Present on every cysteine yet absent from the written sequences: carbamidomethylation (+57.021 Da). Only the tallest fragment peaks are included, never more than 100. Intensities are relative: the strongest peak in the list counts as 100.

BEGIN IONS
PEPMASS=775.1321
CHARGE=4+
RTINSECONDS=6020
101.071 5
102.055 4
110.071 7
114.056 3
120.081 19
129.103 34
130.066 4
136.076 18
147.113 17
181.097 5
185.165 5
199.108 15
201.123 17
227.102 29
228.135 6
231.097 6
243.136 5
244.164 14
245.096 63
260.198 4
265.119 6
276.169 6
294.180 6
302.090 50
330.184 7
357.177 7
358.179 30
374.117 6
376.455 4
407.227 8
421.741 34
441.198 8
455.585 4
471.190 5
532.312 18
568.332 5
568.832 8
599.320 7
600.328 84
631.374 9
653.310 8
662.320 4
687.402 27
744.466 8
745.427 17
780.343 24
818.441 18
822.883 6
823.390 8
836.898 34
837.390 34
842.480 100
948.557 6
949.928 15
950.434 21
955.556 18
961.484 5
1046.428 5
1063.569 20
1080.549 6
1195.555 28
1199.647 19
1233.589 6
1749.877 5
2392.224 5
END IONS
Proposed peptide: FKSPDEHPFFPDDLPEPM[+15.9949]LPPLQYPK (0.90)
Modified residues: oxidation on M18 | Molecular formula: C147H209N31O41S | Calculated monoisotopic mass: 3096.4943 Da | Precursor error: +1.6 ppm | Explained intensity: 66% | Cleavages seen: 11 of 25
Annotated peaks:
y7 842.480
y10++ 600.328
int PM[+15.9949] 245.096
y1-H2O 129.103
y7++ 421.741
b14++ 836.898
int PM[+15.9949]L 358.179
int PE 227.102
b13++ 780.343
b16++ isotope 950.434
y10 1199.647
immonium F 120.081
y14-H2O++ 818.441
y8 955.556
immonium Y 136.076
y6 745.427
y1 147.113
b16++ 949.928
int PE-CO 199.108
y2 244.164
int PDDL 441.198
y3 407.227
int PPLQY 599.320
immonium H 110.071
y18++ 1080.549
b2 276.169
immonium Q 101.071
y10-CH4SO++ 568.332
int PEPM[+15.9949] 471.190
immonium E 102.055

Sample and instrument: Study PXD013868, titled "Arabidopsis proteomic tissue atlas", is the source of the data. Sample origin: Arabidopsis thaliana. The sample: strain: Columbia-0; genotype: wild type. Cleaved with trypsin. Mass spectrometer Q Exactive HF, fragmentation HCD.